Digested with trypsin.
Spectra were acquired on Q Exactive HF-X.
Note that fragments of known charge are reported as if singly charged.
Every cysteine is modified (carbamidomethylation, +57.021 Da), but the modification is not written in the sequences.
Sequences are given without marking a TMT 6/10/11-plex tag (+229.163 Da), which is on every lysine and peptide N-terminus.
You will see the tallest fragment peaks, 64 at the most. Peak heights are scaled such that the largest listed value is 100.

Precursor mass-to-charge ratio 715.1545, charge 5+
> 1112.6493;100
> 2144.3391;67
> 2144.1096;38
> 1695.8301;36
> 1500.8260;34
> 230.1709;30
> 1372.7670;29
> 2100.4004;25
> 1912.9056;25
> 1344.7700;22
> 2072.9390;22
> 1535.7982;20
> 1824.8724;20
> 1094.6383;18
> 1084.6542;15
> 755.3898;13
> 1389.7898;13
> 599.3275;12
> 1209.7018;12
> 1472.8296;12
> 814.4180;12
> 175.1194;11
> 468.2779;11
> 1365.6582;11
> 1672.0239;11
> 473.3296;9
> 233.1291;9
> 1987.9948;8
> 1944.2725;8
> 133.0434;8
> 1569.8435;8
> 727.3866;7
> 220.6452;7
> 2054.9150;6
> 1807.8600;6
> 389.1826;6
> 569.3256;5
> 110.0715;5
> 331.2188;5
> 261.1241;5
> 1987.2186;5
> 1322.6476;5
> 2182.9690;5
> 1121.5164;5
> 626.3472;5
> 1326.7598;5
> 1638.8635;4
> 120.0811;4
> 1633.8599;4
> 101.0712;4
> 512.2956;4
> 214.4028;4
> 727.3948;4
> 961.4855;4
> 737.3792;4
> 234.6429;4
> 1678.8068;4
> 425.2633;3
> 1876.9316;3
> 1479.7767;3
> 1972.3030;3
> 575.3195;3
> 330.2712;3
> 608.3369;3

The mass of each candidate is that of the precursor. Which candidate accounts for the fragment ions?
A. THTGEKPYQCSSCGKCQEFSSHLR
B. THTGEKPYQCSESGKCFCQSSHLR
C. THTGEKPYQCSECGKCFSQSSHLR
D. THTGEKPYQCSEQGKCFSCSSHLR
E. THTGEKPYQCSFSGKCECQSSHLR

C - THTGEKPYQCSECGKCFSQSSHLR. Count of matched b and y ions: 15 for A, 18 for B, 22 for C, 17 for D and 16 for E.

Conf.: high
Explained peaks: 1112.65: b6; 1695.83: y12; 1500.83: b9; 230.17: tag ion; 1372.77: b8; 1344.77: a8; 1535.80: y11; 1824.87: y13; 1094.64: b6-H2O; 1084.65: a6; 755.39: b5; 599.33: y5; 1209.70: b7; 1472.83: a9; 814.42: y7; 175.12: y1; 468.28: b2; 233.13: internal PY-CO; 133.04: imm. C(cam); 727.39: y6; 2054.92: y15-NH3; 1807.86: y13-NH3; 389.18: internal PYQ; 569.33: b3; 110.07: imm. H; 331.22: b1; 261.12: internal PY; 2182.97: y16-NH3; 1121.52: y9; 626.35: b4; 120.08: imm. F; 101.07: imm. Q; 512.30: y4; 727.39: a5; 961.49: y8; 737.38: b5-H2O; 234.64: b2(2+); 1678.81: y12-NH3; 425.26: y3; 1876.93: b12; 575.32: internal CGK; 608.34: b4-H2O